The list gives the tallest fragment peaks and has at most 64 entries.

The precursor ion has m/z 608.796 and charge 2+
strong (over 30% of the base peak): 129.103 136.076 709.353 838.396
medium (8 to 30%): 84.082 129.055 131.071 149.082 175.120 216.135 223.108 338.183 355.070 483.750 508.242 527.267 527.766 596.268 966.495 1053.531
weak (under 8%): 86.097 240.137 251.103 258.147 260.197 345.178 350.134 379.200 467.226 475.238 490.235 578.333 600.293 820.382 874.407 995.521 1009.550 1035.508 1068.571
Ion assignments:
84.082 K-17 immonium
86.097 L/I immonium
136.076 Y immonium
175.120 y1
216.135 internal-SK
223.108 a2
240.137 internal-KE-18
251.103 b2
258.147 internal-KE
338.183 y2
345.178 internal-SKE
379.200 b3
467.226 y3
475.238 y7-17^2
483.750 y7^2
490.235 b4-18
508.242 b4
527.267 y8^2
527.766 y8^2 iso1
596.268 y4
709.353 y5
820.382 y6-18
838.396 y6
966.495 y7
1035.508 y8-18
1053.531 y8
Likeliest peptide: YSKEIEEYR, confident, 99%
Modifications: none
Formula: C54H81N13O19
Monoisotopic mass: 1215.5772 Da
Backbone bonds with an ion: 8 of 8
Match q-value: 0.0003
Species: Plasmodium falciparum
Precursor neutral mass: 1215.577 Da

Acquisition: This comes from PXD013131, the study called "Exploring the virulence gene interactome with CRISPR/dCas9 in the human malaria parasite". Origin (species): Plasmodium falciparum 3D7. The study identifies proteins associated with var virulence gene regulatory elements in Plasmodium falciparum by targeting a tagged, catalytically inactive Cas9 to var promoters or introns, cross-linking, and immunoprecipitating chromatin for label-free proteomics. A non-targeted dCas9 strain served as background control, with replicate immunoprecipitations per strain. Formaldehyde cross-linked ring-stage parasites, nuclear chromatin sonicated, anti-HA immunoprecipitation of dCas9-3HA, on-bead trypsin/LysC digestion, C18 StageTip desalting; nanoLC-MS/MS data-dependent label-free on Q Exactive HF-X. Conditions of this sample: strain: 3D7. Protease: trypsin. Fragmentation was carried out by HCD, with Q Exactive HF-X as the instrument.